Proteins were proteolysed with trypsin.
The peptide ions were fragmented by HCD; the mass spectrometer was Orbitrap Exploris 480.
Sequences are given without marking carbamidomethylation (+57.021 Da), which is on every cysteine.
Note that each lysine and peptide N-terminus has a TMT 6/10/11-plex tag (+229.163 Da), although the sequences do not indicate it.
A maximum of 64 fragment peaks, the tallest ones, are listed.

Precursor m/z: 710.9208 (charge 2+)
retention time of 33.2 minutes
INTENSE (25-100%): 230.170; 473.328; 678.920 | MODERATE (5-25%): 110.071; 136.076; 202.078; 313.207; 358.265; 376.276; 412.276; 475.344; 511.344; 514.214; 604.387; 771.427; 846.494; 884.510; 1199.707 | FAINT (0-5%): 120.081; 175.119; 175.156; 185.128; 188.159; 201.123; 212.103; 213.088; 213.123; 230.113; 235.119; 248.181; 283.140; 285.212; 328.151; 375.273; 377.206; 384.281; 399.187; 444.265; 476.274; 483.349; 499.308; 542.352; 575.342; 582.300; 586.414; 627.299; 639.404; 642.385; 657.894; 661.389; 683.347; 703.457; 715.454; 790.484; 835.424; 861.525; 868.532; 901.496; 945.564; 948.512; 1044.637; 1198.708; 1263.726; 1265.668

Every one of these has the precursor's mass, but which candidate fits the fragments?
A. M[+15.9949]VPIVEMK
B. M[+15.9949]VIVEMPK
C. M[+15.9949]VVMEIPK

C = M[+15.9949]VVMEIPK.

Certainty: confident, 99%
Ions assigned: 230.170 (whole tag); 358.265 (y1-H2O); 376.276 (y1); 377.206 (b1); 412.276 (b2-CH4SO); 473.328 (y2); 476.274 (b2); 511.344 (b3-CH4SO); 575.342 (b3); 586.414 (y3); 642.385 (b4-CH4SO); 678.920 (parent-CH4SO^2); 715.454 (y4); 771.427 (b5-CH4SO); 835.424 (b5); 846.494 (y5); 884.510 (b6-CH4SO); 945.564 (y6); 948.512 (b6); 1044.637 (y7)